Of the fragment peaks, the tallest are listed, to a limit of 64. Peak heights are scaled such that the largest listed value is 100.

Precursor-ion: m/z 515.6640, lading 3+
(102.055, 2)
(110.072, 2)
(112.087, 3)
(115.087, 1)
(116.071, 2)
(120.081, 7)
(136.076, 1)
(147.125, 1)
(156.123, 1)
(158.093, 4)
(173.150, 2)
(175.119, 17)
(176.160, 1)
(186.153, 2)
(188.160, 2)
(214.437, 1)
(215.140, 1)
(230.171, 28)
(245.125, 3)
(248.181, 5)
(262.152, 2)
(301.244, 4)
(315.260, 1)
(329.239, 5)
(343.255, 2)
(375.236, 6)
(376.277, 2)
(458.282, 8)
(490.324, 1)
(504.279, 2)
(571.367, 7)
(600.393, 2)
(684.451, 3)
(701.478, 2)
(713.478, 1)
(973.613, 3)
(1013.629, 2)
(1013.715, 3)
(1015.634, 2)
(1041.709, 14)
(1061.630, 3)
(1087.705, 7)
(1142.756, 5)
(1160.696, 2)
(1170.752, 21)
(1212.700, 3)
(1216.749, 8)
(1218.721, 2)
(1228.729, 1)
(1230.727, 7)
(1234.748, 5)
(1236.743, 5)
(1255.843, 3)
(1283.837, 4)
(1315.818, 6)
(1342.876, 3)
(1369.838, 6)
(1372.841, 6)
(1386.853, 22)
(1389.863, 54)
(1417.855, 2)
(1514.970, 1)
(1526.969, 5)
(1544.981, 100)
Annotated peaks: 1544.981 precursor, 230.171 tag ion, 1170.752 b6, 175.119 y1, 1041.709 b5, 458.282 b2, 1216.749 y8, 571.367 b3, 1087.705 y7, 375.236 y3, 329.239 b1, 1142.756 a6, 301.244 a1, 1283.837 b7, 158.093 y1-NH3, 1255.843 a7, 245.125 y2-NH3, 684.451 b4, 112.087 Imm-R-NH3, 1013.715 a5, 102.055 Imm-E, 504.279 y4, 262.152 y2, 600.393 int(LK(tmt)E), 713.478 int(ELLK(tmt))
Potential peptides:
1. (tmt)-VELLK(tmt)ELSR, probability 99%
Theoretical neutral mass: 1543.9703 Da
Mass error: -0.1 ppm
Explained intensity: 59%
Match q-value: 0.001
Protein match: DNA replication licensing factor MCM4 (MCM4, P33991)
Protein's organism: Homo sapiens

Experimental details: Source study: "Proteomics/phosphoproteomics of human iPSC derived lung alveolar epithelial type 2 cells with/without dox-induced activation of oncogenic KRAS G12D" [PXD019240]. Species of origin: Homo sapiens. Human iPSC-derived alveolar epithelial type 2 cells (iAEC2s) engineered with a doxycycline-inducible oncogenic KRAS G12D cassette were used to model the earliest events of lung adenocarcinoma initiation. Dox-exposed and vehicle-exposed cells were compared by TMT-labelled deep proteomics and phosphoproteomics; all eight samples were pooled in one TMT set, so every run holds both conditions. Sample conditions: strain: iPSC line with NKX2-1 GFP and SFTPC tdTomato reporters; material: iPSC-derived alveolar epithelial type 2 cells; genotype: doxycycline-inducible KRAS G12D in AAVS1; extract: whole proteome; tmt mix: doxycycline vs vehicle. Proteolysis: trypsin. What were the spectra measured on? Q Exactive HF-X. Charge deconvolution was applied to those fragments whose charge was readable.